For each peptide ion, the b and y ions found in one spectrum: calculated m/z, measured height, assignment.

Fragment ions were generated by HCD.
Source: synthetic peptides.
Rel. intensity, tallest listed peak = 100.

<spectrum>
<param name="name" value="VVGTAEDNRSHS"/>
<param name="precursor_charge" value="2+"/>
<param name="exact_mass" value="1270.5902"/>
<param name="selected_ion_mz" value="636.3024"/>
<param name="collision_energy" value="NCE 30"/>
<mz>199.144 243.109 256.166 330.141 458.199 508.723 537.234 583.781 586.768 600.285 715.312 844.354 915.391 1073.461</mz>
<RelativeIntensity>40 8 8 6 12 12 88 27 50 19 12 23 42 100</RelativeIntensity>
<annotation>"b2" "y2" "b3" "y3" "y8²⁺" "y9²⁺" "y10²⁺" "b11²⁺" "y11²⁺" "y5" "y6" "y7" "y8" "y10"</annotation>
</spectrum>

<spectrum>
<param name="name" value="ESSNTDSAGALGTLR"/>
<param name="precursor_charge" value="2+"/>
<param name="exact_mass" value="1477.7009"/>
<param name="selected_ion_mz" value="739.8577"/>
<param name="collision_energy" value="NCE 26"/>
<mz>175.119 217.082 288.203 304.114 389.251 418.157 446.272 519.205 531.283 559.356 588.304 630.393 631.820 634.231 675.336 687.415 721.263 758.452 792.301 845.484 849.322 920.359 960.511 1033.443 1061.559 1175.601 1262.634</mz>
<RelativeIntensity>9 7 9 4 9 9 59 8 2 40 2 19 5 7 2 100 3 48 5 62 1 3 68 2 35 11 8</RelativeIntensity>
<annotation>"y1" "b2" "y2" "b3" "y3" "b4" "y4" "b5" "y11²⁺" "y5" "y12²⁺" "y6" "y13²⁺" "b6" "y14²⁺" "y7" "b7" "y8" "b8" "y9" "b9" "b10" "y10" "b11" "y11" "y12" "y13"</annotation>
</spectrum>

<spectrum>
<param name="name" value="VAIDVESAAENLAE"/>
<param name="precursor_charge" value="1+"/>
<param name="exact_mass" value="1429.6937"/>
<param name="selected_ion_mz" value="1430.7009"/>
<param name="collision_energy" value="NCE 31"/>
<mz>171.113 284.197 399.224 498.292 627.335 714.367 785.404 856.441 985.484 1099.527 1212.611</mz>
<RelativeIntensity>17 9 100 39 46 30 52 44 27 28 75</RelativeIntensity>
<annotation>"b2" "b3" "b4" "b5" "b6" "b7" "b8" "b9" "b10" "b11" "b12"</annotation>
</spectrum>

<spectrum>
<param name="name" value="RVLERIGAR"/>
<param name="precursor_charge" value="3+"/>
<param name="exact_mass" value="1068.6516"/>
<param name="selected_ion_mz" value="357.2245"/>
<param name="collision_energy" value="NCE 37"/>
<mz>175.119 246.156 256.177 286.685 303.178 327.706 369.261 407.748 412.759 416.262 448.277 457.283 498.303</mz>
<RelativeIntensity>100 7 12 11 44 10 15 14 4 26 4 24 23</RelativeIntensity>
<annotation>"y1" "y2" "b2" "y5²⁺" "y3" "b5²⁺" "b3" "y7²⁺" "b7²⁺" "y4" "b8²⁺" "y8²⁺" "b4"</annotation>
</spectrum>

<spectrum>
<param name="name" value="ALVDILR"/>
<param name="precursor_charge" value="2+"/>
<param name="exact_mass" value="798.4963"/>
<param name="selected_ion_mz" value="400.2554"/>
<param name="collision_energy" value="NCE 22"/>
<mz>175.119 185.128 284.197 288.203 308.195 364.737 399.224 401.287 516.314 615.382 728.466</mz>
<RelativeIntensity>2 40 4 3 9 4 1 11 46 100 2</RelativeIntensity>
<annotation>"y1" "b2" "b3" "y2" "y5²⁺" "y6²⁺" "b4" "y3" "y4" "y5" "y6"</annotation>
</spectrum>

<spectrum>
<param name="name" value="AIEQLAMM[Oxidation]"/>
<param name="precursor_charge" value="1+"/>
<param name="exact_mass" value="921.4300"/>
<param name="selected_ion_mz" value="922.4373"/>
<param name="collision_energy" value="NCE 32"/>
<mz>166.053 185.128 297.094 314.171 368.131 442.230 481.215 555.314 626.351</mz>
<RelativeIntensity>72 62 91 37 31 100 24 58 29</RelativeIntensity>
<annotation>"y1" "b2" "y2" "b3" "y3" "b4" "y4" "b5" "b6"</annotation>
</spectrum>

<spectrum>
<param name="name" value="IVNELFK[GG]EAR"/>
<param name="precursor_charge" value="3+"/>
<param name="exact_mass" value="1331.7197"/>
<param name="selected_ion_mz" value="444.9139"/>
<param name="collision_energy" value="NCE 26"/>
<mz>175.119 213.160 246.156 309.172 327.203 375.199 382.706 439.248 456.245 503.769 560.791 569.329 610.325 617.337 716.398 764.405 877.489 1006.532 1120.575</mz>
<RelativeIntensity>14 43 28 17 8 51 26 27 25 30 100 10 76 68 3 90 57 19 3</RelativeIntensity>
<annotation>"y1" "b2" "y2" "y4²⁺" "b3" "y3" "y5²⁺" "y6²⁺" "b4" "y7²⁺" "y8²⁺" "b5" "y9²⁺" "y4" "b6" "y5" "y6" "y7" "y8"</annotation>
</spectrum>

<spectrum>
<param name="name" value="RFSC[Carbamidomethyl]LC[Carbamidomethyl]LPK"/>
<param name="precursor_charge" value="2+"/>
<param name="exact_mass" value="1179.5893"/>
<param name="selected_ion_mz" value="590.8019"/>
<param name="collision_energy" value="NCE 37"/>
<mz>147.113 244.166 276.123 304.177 332.665 357.250 391.209 412.681 517.280 551.240 664.324 824.354 937.438</mz>
<RelativeIntensity>26 100 4 1 5 5 3 1 2 34 43 56 29</RelativeIntensity>
<annotation>"y1" "y2" "b4²⁺" "b2" "b5²⁺" "y3" "b3" "b6²⁺" "y4" "b4" "b5" "b6" "b7"</annotation>
</spectrum>

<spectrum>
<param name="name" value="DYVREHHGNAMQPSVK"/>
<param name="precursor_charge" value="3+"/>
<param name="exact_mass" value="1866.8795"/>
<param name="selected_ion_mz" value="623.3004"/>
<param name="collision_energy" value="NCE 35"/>
<mz>147.113 246.181 279.098 333.213 430.266 469.217 497.728 534.267 534.766 554.750 558.325 590.268 603.296 655.788 663.310 689.365 719.818 760.402 768.344 800.369 874.445 931.467 937.427</mz>
<RelativeIntensity>81 22 7 9 61 16 15 6 33 42 4 82 10 57 19 9 84 10 6 100 16 33 9</RelativeIntensity>
<annotation>"y1" "y2" "b2" "y3" "y4" "b7²⁺" "b8²⁺" "b4" "y10²⁺" "b9²⁺" "y5" "b10²⁺" "y11²⁺" "b11²⁺" "b5" "y6" "b12²⁺" "y7" "b13²⁺" "b6" "y8" "y9" "b7"</annotation>
</spectrum>

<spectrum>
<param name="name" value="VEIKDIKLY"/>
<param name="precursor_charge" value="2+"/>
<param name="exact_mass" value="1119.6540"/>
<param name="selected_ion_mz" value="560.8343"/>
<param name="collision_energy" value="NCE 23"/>
<mz>182.081 229.118 295.165 342.202 390.237 413.755 423.260 446.779 470.297 511.300 536.344 585.324 651.371 698.408 779.466 826.503 892.550 939.587 1021.593</mz>
<RelativeIntensity>37 58 55 11 4 10 11 100 96 18 23 31 21 24 25 34 33 9 3</RelativeIntensity>
<annotation>"y1" "b2" "y2" "b3" "y6²⁺" "b7²⁺" "y3" "y7²⁺" "b4" "y8²⁺" "y4" "b5" "y5" "b6" "y6" "b7" "y7" "b8" "y8"</annotation>
</spectrum>

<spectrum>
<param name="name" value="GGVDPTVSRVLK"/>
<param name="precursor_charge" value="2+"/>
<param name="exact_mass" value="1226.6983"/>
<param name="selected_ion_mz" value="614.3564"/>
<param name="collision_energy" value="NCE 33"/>
<mz>115.050 147.113 214.119 260.197 329.146 359.265 401.761 426.198 435.227 450.287 507.801 515.366 527.246 541.304 557.335 585.846 602.398 626.314 701.467 802.515 869.448 899.567 968.516 1014.594 1081.600</mz>
<RelativeIntensity>2 10 24 5 20 1 2 2 2 100 19 2 1 3 2 2 16 2 13 15 2 63 3 11 3</RelativeIntensity>
<annotation>"b2" "y1" "b3" "y2" "b4" "y3" "y7²⁺" "b5" "b9²⁺" "y8²⁺" "y9²⁺" "y4" "b6" "b11²⁺" "y10²⁺" "y11²⁺" "y5" "b7" "y6" "y7" "b9" "y8" "b10" "y9" "b11"</annotation>
</spectrum>

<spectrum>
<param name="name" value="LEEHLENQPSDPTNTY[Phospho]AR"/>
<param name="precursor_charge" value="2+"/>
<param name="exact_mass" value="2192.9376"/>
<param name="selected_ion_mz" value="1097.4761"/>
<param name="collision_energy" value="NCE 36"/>
<mz>175.119 243.134 246.156 489.186 509.235 590.233 622.320 704.276 751.362 865.405 902.377 993.464 1017.404 1104.436 1201.489 1292.575 1443.590</mz>
<RelativeIntensity>9 5 2 4 36 6 26 7 20 12 100 18 2 3 36 3 2</RelativeIntensity>
<annotation>"y1" "b2" "y2" "y3" "b4" "y4" "b5" "y5" "b6" "b7" "y7" "b8" "y8" "y9" "y10" "b11" "y12"</annotation>
</spectrum>